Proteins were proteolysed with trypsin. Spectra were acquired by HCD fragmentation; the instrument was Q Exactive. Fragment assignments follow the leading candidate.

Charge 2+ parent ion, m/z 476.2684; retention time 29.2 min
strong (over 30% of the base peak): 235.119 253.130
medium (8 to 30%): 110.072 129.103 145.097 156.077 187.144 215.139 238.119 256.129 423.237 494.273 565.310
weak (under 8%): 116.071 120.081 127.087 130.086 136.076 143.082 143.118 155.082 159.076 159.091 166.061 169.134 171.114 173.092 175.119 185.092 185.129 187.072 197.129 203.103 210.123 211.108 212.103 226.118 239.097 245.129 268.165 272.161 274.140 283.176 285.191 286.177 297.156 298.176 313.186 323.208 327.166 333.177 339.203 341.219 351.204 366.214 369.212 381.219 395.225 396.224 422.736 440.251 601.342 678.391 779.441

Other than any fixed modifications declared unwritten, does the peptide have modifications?
Modifications to report: none.

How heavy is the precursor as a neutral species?
The m/z less the proton mass (1.00728), all multiplied by 2, is 950.522 Da.

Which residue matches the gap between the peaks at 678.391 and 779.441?
For a gap of 101.050, the match is threonine (T), with residue mass 101.048.

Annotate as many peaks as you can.
156.077 = y1; 253.130 = y2; 366.214 = y3; 423.237 = y4; 494.273 = y5; 565.310 = y6; 678.391 = y7; 779.441 = y8; 173.092 = b2; 274.140 = b3; 235.119 = y2-H2O; 381.219 = y8-H2O²⁺; 155.082 = b2-H2O; 256.129 = b3-H2O; 369.212 = b4-H2O; 440.251 = b5-H2O; 145.097 = a2; 143.082 = int AA; 143.118 = int GL-CO; 171.114 = int GL; 185.092 = int TT-H2O; 185.129 = int LA; 187.144 = int TL-CO; 197.129 = int TL-H2O; 203.103 = int TT; 215.139 = int TL; 268.165 = int GLP; 286.177 = int TLA; 313.186 = int LAAG; 339.203 = int AGLP; 110.072 = immonium H

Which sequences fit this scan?
ATTLAAGLPH, probability 99%

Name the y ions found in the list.
y1, y2, y3, y4, y5, y6, y7 and y8.

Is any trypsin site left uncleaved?
There are none.